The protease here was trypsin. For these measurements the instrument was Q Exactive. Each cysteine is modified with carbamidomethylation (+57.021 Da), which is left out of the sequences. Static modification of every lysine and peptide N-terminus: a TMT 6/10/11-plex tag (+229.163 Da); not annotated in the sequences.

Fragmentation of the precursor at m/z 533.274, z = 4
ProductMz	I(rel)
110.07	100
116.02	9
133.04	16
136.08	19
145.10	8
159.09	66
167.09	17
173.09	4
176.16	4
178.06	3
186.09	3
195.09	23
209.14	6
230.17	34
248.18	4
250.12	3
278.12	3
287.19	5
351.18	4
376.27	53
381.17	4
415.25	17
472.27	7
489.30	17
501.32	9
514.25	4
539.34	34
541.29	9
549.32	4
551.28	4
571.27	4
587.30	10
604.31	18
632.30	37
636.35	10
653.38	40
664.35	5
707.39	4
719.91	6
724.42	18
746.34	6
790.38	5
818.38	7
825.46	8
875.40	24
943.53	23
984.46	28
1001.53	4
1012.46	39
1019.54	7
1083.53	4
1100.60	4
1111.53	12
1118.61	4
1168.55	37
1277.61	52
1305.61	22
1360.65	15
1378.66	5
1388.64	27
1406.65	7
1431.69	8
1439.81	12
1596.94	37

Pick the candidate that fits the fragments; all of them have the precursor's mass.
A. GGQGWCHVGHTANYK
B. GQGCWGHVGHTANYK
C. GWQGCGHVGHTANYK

B
Tally of matched b and y ions: 15 for A, 18 for B and 15 for C.

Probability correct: 99%
Ions assigned: 110.07: imm(H); 133.04: imm(C(cam)); 136.08: imm(Y); 145.10: int. TA-CO; 159.09: imm(W); 167.09: int. GH-CO; 173.09: int. TA; 186.09: int. QG; 195.09: int. GH; 230.17: whole tag; 287.19: b1; 351.18: int. GHVG; 376.27: y1; 381.17: int. WGH; 415.25: b2; 472.27: b3; 539.34: y2; 604.31: a4; 632.30: b4; 636.35: y3-NH3; 653.38: y3; 707.39: y4-NH3; 724.42: y4; 790.38: a5; 818.38: b5; 825.46: y5; 875.40: b6; 984.46: a7; 1001.53: y7-H2O; 1012.46: b7; 1019.54: y7; 1083.53: a8; 1100.60: y8-H2O; 1111.53: b8; 1118.61: y8; 1168.55: b9; 1277.61: a10; 1305.61: b10; 1378.66: a11; 1388.64: b11-H2O; 1406.65: b11